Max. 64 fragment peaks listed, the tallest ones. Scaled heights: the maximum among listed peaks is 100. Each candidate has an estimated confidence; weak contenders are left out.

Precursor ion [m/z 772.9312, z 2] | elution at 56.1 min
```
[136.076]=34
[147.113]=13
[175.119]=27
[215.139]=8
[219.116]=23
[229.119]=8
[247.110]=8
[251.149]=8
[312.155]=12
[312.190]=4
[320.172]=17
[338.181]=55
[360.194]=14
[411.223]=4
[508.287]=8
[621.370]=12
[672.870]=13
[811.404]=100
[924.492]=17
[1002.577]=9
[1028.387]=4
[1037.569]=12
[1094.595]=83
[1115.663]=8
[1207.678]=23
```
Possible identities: not identified
Neutral mass: 1543.848 Da

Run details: Digested with trypsin. Instrument = Q Exactive.